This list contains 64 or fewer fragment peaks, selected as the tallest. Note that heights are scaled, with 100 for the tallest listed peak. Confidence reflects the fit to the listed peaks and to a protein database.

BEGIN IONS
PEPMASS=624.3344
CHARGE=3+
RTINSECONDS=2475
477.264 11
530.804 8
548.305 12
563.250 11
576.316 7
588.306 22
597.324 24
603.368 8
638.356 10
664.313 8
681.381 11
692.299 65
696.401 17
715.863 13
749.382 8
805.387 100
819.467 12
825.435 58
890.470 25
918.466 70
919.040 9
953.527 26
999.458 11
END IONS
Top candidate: [+57.0215]-ARYDEIIKEVSSYLK (tentative, 55%); ARYD[+57.0215]EIIKEVSSYLK (speculative, 10%); ARYDE[+57.0215]IIKEVSSYLK (speculative, 5%)
Measured neutral mass: 1869.981 Da
Identified fragments, taking the likeliest candidate: 477.264 y8++, 588.306 b9++, 597.324 y5+, 692.299 b5+, 715.863 b12-H2O++, 805.387 b6+, 825.435 y7+, 890.470 a7+, 918.466 b7+, 953.527 y8+

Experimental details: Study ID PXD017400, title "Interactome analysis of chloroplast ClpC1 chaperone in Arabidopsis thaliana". The sample under study is from Arabidopsis thaliana. Strep-Tactin XT affinity purification, SDS-PAGE, 6 gel slices per lane, in-gel trypsin digestion, nanoLC C18 100 min gradient, Q Exactive data-dependent MS/MS. Experimental condition: material: rosette leaf, StrepTactin affinity eluate. Proteins were proteolysed with trypsin. For these measurements the instrument was Q Exactive.